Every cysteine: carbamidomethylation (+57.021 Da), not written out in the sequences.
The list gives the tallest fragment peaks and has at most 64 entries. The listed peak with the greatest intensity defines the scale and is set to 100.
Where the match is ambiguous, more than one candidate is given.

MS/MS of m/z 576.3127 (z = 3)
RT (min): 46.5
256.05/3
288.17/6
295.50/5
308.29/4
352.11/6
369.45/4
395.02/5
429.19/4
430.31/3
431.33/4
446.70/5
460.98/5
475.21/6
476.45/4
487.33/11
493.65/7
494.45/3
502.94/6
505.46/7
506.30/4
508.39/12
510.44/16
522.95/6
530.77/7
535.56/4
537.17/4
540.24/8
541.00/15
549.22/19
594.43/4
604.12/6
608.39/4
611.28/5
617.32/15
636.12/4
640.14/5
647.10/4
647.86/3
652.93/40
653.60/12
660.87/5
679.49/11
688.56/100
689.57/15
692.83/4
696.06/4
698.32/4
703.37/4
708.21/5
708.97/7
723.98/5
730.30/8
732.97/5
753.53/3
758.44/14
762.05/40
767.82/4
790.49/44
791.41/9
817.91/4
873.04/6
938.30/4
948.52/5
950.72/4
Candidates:
* FGM(+15.99)AATLAGTMKSLIAK (prob. 0.95)
PTMs: oxidation on M3; Mass error: +0.3 ppm; Matched intensity: 50%; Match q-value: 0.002; Protein match: Very long-chain specific acyl-CoA dehydrogenase, mitochondrial (Acadvl, P50544); Protein's organism: Mus musculus
Fragment matches: y7 = 790.49, y9 = 948.52, y10 2+ = 510.44, y12 2+ = 617.32, y13 2+ = 652.93, y14 2+ = 688.56, y15 2+ = 762.05, y15 3+ = 508.39, b3 = 352.11, b7 = 708.21, y14-H2O 2+ = 679.49, y7 iso1 = 791.41

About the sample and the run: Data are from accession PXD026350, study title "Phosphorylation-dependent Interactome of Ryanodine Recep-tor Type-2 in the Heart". Sample organism: Mus musculus. The sample: material: heart ventricle lysate. Proteins were proteolysed with trypsin. MS/MS on LTQ Orbitrap Discovery, fragmentation by CID. Fragment masses are of low resolution, good to about 0.5 m/z.